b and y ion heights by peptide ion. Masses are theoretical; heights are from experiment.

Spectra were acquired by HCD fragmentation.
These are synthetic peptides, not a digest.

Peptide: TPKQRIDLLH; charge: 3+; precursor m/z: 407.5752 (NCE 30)
156.077   100% y1; 199.108   7% b2; 269.161   7% y2; 382.245   5% y3; 383.732   2% y6++;
420.240   11% b7++; 447.761   27% y7++; 476.782   9% b8++; 511.809   59% y8++; 533.324   7% b9++;
560.335   27% y9++; 610.356   1% y5; 952.557   3% b8

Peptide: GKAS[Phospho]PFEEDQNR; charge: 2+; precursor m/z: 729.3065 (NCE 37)
175.119   20% y1; 186.124   38% b2; 257.161   14% b3; 289.162   8% y2; 417.220   58% y3;
424.159   3% b4; 517.731   11% y8++; 532.247   22% y4; 661.290   41% y5; 790.333   53% y6;
937.401   52% y7; 1034.454   100% y8

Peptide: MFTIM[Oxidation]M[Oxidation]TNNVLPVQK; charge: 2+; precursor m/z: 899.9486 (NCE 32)
147.113   4% y1; 275.171   15% y2; 279.116   12% b2; 374.240   5% y3; 380.164   15% b3;
471.293   100% y4; 584.377   21% y5; 640.283   1% b5; 653.828   1% y11++; 683.445   3% y6;
797.488   4% y7; 911.531   6% y8; 1012.579   7% y9; 1116.452   2% b9; 1159.614   7% y10;
1215.521   4% b10; 1306.649   6% y11

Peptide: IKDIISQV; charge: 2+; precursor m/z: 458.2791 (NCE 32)
118.086   59% y1; 242.186   26% b2; 246.145   16% y2; 292.194   3% b5++; 333.177   19% y3;
335.710   5% b6++; 357.213   69% b3; 399.740   1% b7++; 446.261   4% y4; 470.297   100% b4;
583.381   32% b5; 670.413   12% b6; 674.372   6% y6; 798.472   10% b7; 802.467   11% y7

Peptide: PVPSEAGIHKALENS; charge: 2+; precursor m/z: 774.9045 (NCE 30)
197.128   19% b2; 220.093   5% y2; 349.135   2% y3; 462.219   1% y4; 510.256   1% b5;
533.257   1% y5; 584.801   2% y11++; 628.318   4% y12++; 661.352   7% y6; 665.362   3% b13++;
676.844   100% y13++; 722.383   2% b14++; 726.378   4% y14++; 798.410   10% y7; 888.457   2% b9;
911.495   2% y8; 968.516   6% y9; 1039.553   6% y10; 1168.596   2% y11; 1255.628   3% y12;
1352.680   21% y13

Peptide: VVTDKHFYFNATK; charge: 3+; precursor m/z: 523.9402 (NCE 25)
147.113   2% y1; 199.144   14% b2; 248.160   1% y2; 414.224   1% b7++; 445.724   2% y7++;
495.756   1% b8++; 514.253   5% y8++; 578.301   9% y9++; 580.309   4% y5; 635.814   3% y10++;
686.338   100% y11++; 735.872   23% y12++; 743.372   5% y6; 890.441   4% y7; 1027.500   4% y8